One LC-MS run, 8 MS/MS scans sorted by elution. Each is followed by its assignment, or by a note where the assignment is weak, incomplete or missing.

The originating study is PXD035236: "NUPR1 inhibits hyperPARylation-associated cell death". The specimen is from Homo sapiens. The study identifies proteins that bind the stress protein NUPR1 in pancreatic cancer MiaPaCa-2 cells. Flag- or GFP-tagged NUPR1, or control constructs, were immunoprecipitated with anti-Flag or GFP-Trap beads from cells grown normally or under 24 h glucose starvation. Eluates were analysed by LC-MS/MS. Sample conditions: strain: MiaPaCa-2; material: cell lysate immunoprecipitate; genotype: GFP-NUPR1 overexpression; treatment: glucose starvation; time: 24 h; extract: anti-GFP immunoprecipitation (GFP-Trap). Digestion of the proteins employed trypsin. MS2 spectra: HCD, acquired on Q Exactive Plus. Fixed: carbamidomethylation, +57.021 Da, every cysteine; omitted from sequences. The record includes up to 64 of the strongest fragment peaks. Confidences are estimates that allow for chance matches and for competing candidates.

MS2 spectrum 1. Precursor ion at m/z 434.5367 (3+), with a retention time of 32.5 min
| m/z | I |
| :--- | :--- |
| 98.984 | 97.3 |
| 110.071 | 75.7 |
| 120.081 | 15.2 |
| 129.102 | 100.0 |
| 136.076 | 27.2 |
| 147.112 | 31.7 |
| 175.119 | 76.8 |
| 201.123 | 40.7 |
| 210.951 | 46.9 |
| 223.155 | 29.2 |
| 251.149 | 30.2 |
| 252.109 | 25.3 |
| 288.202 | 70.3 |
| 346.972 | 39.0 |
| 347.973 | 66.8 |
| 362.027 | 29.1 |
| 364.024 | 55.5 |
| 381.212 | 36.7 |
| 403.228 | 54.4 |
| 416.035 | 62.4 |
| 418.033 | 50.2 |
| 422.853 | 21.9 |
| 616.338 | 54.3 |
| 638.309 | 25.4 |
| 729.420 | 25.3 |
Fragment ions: no ion series assigned
Best hit: none found
Measured neutral mass: 1300.588 Da

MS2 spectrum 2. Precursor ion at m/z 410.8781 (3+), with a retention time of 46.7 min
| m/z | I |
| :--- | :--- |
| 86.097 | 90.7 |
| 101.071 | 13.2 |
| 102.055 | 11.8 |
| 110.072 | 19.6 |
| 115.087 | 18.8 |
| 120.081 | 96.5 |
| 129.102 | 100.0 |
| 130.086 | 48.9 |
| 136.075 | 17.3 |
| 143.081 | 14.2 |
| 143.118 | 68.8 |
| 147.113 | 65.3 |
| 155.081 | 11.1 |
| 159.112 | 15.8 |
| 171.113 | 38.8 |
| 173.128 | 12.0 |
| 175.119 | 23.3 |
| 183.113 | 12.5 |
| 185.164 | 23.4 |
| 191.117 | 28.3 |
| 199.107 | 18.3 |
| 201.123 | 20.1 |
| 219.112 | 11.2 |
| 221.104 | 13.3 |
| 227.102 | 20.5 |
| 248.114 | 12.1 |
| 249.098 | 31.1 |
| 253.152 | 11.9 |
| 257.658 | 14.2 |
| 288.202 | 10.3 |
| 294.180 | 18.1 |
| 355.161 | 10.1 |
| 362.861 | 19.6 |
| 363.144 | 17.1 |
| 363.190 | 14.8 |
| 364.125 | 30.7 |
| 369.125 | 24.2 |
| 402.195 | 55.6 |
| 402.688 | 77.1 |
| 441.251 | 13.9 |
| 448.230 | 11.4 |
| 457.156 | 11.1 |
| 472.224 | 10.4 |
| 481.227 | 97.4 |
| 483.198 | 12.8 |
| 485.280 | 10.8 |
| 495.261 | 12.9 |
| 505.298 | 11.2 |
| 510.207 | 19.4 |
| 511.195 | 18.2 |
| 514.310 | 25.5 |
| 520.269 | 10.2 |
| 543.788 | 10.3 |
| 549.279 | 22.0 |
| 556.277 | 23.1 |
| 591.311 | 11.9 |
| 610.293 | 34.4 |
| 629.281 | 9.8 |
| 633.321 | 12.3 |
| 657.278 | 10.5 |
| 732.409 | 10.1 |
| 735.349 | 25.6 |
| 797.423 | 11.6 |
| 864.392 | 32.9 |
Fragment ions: 86.097: imm. L/I, 102.055: imm. E, 129.102: y1-H2O, 130.086: y1-NH3, 143.118: a2, 147.113: y1, 171.113: b2, 253.152: y4^2, 457.156: int PEDD, 472.224: y8-H2O^2, 481.227: y8^2, 505.298: y4, 735.349: y6, 864.392: y7
Best hit: GLVPEDDTKEK
Reliability: probable
Modifications: none | Chemical formula: C52H87N13O21 | Precursor mass error: -1.2 ppm | From protein: Splicing factor 3A subunit 1 (SF3A1, Q15459) | Measured neutral mass: 1229.612 Da | Order not fixed by the main ion series: G1-L2, T8-E10

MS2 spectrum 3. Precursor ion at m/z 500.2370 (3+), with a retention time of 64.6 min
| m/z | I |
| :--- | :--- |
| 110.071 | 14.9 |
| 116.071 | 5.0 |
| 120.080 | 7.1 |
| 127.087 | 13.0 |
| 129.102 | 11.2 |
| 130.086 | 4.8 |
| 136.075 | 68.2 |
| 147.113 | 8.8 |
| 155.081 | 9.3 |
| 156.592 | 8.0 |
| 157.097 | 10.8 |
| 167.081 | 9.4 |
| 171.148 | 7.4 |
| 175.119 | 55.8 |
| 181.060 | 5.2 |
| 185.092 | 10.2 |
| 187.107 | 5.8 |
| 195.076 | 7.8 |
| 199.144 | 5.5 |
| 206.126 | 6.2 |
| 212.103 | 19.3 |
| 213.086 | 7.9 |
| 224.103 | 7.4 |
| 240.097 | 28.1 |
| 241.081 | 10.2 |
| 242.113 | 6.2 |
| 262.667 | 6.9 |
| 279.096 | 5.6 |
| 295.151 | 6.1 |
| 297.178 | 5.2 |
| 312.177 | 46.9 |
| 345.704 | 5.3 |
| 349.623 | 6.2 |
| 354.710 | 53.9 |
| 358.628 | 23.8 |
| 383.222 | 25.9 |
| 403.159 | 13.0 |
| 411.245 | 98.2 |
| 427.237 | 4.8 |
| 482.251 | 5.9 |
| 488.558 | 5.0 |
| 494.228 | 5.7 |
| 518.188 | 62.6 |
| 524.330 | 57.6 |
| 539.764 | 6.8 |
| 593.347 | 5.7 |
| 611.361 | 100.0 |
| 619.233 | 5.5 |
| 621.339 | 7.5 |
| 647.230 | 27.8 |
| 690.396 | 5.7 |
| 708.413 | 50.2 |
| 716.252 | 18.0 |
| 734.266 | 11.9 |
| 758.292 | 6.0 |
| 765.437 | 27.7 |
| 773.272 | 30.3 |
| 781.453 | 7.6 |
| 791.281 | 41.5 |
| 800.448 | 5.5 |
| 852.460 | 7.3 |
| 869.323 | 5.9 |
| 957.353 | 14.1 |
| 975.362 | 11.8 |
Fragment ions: no ion series assigned
Best hit: no confident match
Measured neutral mass: 1497.689 Da

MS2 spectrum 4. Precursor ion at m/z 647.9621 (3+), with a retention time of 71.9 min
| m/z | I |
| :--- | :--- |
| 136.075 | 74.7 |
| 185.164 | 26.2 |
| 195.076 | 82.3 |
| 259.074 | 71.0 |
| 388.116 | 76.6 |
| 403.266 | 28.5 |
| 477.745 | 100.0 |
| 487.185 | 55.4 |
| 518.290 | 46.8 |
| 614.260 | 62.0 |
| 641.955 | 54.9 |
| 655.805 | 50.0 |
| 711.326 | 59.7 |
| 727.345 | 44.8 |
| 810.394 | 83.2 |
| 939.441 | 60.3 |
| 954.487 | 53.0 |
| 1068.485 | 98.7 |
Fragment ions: 136.075: imm. Y, 259.074: b2-NH3, 388.116: b3-NH3, 403.266: y3, 487.185: b4-NH3, 518.290: y4, 614.260: b5-H2O, 641.955: precursor-H2O^3, 655.805: y10^2, 711.326: y11-NH3^2, 727.345: b6-H2O, 810.394: y6, 939.441: y7, 1068.485: y8
Best hit: QM[+15.9949]EVQLEEEYEDKQK
Reliability: probable
Modifications: oxidation on M2 | Chemical formula: C81H128N20O33S | Precursor mass error: -1.5 ppm | From protein: Unconventional myosin-XVIIIa (MYO18A, Q92614) | Measured neutral mass: 1940.864 Da | Order not fixed by the main ion series: Q1-Q5, L6-E7, Y10-E11, K13-K15

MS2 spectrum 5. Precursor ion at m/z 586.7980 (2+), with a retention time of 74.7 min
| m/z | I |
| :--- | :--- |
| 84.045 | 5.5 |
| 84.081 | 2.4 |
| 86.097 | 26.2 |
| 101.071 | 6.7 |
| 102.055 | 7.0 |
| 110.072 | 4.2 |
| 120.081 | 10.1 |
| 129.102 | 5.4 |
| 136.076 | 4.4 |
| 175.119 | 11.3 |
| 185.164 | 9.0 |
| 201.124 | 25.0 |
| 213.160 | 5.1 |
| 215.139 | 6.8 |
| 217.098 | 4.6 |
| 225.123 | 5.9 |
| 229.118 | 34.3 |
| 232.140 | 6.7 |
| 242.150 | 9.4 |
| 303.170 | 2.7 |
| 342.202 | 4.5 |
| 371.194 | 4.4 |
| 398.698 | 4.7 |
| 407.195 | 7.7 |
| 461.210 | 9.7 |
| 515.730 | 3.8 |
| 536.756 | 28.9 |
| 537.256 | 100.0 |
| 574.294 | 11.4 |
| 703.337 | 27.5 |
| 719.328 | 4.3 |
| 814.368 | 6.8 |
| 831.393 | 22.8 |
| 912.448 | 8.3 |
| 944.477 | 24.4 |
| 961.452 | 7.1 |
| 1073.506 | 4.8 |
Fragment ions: 84.045: imm. E-H2O, 86.097: imm. L/I, 101.071: imm. Q, 102.055: imm. E, 175.119: y1, 201.124: a2, 229.118: b2, 232.140: y2, 342.202: b3, 407.195: y8-H2O^2, 814.368: y8-NH3, 831.393: y8, 944.477: y9
Best hit: DLIDQLGEGGR
Reliability: possible
Measured neutral mass: 1171.581 Da

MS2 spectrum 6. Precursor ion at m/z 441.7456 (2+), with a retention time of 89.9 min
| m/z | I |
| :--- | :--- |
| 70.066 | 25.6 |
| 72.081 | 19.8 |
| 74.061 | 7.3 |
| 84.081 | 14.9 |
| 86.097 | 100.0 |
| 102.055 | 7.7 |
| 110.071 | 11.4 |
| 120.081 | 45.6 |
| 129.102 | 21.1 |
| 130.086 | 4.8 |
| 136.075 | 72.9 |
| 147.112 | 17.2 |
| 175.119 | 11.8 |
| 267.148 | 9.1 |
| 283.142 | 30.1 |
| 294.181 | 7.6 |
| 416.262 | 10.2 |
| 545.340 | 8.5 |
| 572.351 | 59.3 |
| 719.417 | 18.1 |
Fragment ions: 72.081: imm. V, 86.097: imm. L/I, 120.081: imm. F, 136.075: imm. Y, 175.119: y1, 283.142: a2, 416.262: y3, 572.351: y5, 719.417: y6
Best hit: YFGVLQR
Reliability: likely
Measured neutral mass: 881.477 Da

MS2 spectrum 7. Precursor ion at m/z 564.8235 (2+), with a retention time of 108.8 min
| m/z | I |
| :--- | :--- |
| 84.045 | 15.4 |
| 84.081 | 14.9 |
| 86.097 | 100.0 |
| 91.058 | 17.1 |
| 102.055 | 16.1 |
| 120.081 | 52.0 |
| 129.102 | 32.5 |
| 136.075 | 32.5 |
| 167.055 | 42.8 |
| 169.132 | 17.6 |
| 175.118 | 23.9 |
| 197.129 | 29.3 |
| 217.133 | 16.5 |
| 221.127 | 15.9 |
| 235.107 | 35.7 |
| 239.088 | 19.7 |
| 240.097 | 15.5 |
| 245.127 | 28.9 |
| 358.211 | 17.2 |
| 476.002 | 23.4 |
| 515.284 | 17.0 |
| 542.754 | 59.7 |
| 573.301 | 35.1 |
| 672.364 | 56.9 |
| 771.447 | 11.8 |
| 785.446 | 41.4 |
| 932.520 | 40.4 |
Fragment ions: 84.045: imm. E-H2O, 86.097: imm. L/I, 102.055: imm. E, 120.081: imm. F, 169.132: a2, 175.118: y1, 197.129: b2, 217.133: int PF-CO, 245.127: int PF, 358.211: int PFL, 515.284: y9^2, 573.301: y5, 672.364: y6, 785.446: y7, 932.520: y8
Best hit: VPFLVAETPR
Reliability: confident
Modifications: none | Chemical formula: C53H85N13O14 | Precursor mass error: -1.3 ppm | From protein: 5'-AMP-activated protein kinase catalytic subunit alpha-1 (PRKAA1, Q13131) | Measured neutral mass: 1127.632 Da | Order not fixed by the main ion series: A6-P9

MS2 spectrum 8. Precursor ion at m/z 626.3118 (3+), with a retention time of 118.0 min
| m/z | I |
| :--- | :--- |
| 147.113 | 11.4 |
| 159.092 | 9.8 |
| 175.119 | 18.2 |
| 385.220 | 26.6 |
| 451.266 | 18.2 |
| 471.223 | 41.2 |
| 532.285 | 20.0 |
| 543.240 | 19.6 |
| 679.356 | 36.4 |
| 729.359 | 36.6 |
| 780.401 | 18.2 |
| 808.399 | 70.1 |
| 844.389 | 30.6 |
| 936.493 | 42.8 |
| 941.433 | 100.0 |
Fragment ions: 175.119: y1, 385.220: b3, 451.266: y3, 471.223: y7^2, 532.285: b4, 679.356: b5, 729.359: y5, 780.401: a6, 808.399: b6, 844.389: y6, 936.493: b7, 941.433: y7
Best hit: RLDFFEKPDYDYLR
Reliability: confident
Modifications: none | Chemical formula: C88H125N21O25 | Precursor mass error: -1.1 ppm | Measured neutral mass: 1875.914 Da | Order not fixed by the main ion series: R1-D3, Y10-D11, Y12-L13